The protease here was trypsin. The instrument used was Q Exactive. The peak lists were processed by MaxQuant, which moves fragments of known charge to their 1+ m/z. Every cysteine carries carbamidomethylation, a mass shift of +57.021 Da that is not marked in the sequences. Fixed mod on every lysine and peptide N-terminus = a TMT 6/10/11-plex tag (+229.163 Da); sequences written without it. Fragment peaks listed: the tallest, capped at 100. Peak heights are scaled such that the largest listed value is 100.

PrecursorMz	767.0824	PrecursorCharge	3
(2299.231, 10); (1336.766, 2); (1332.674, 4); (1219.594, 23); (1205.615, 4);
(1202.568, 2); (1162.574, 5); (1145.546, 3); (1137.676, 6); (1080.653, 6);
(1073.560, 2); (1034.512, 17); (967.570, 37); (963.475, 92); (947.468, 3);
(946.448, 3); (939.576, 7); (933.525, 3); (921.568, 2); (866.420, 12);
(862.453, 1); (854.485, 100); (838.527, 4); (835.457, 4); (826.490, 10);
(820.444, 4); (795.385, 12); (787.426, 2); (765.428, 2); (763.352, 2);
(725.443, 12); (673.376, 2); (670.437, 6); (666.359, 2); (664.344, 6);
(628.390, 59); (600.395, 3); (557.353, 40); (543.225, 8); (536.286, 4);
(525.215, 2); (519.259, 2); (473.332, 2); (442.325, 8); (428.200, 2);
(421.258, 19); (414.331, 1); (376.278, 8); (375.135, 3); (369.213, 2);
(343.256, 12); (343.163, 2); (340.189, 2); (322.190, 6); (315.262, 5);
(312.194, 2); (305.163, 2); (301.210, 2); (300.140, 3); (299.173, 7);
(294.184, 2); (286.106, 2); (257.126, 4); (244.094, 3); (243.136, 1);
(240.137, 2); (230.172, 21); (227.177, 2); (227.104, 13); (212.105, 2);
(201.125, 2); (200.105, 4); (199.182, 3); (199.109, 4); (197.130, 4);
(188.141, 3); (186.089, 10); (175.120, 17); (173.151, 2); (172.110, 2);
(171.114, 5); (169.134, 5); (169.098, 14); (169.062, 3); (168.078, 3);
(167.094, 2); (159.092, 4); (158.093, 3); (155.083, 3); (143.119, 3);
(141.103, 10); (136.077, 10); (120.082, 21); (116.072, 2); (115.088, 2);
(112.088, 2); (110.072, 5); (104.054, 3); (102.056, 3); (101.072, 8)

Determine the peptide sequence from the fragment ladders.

At charge 3+, a precursor m/z of 767.0824 gives a neutral mass of 2298.225 Da.

The y ions, taken from the C-terminus, build up from water plus a proton (19.018):
y1 175.120: +156.102 = R
y2 322.190: +147.070 = F
y3 421.258: +99.068 = V
y4 536.286: +115.028 = D
y5 664.344: +128.058 = Q
y6 795.385: +131.041 = M
y7 866.420: +71.035 = A
y8 963.475: +97.055 = P
y9 1034.512: +71.037 = A
y10 1162.574: +128.062 = Q
y11 1219.594: +57.020 = G
y12 1332.674: +113.080 = L/I
Final y -> MH+: 966.56 = a gap of unknown composition

Stepping through the b ions from the N-terminus, beginning from a proton (1.007):
b1 343.256: +342.249 = L/I with the terminal +229.16
b2 442.325: +99.069 = V
b3 557.353: +115.028 = D
b4 628.390: +71.037 = A
b5 725.443: +97.053 = P
b6 854.485: +129.042 = E
b7 967.570: +113.085 = L/I
b8 1080.653: +113.083 = L/I
b9 1137.676: +57.023 = G
b11 1336.766: +199.090 = perhaps A + Q (order unknown)

So the match is LVDAPEILGQAPAMQDVFR, and its mass works out to 2298.224 Da. The masses do not tell L from I, so that choice is not read from the ladders.

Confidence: 99%
Peak assignments: y1 175.120, y2 322.190, y3 421.258, y4 536.286, y5 664.344, y6 795.385, y7 866.420, y8 963.475, y9 1034.512, y10 1162.574, y11 1219.594, y12 1332.674, b1 343.256, b2 442.325, b3 557.353, b4 628.390, b5 725.443, b6 854.485, b7 967.570, b8 1080.653, b9 1137.676, b11 1336.766, y1-17 158.093, y2-17 305.163, y4-17 519.259, y8-17 946.448, y10-17 1145.546, y11-17 1202.568, a1 315.262, a2 414.331, a4 600.395, a6 826.490, a7 939.576, precursor 2299.231, internal AP-28 141.103, internal LG-28 143.119, internal AP 169.098, internal LG 171.114, internal QA-28 172.110, internal GQ 186.089, internal PE-28 199.109, internal IL-28 199.182, internal QA 200.105, internal PE 227.104, internal IL 227.177, internal APA 240.137, internal EI 243.136, internal QD 244.094, internal GQA 257.126, internal LGQ 299.173, internal PAM 300.140, internal PEI 340.189, internal QDV 343.163, internal MQD 375.135, internal PAMQ 428.200, internal PAMQD 543.225, Q immonium 101.072, E immonium 102.056, M immonium 104.054, R-17 immonium 112.088, F immonium 120.082, tag ion 230.172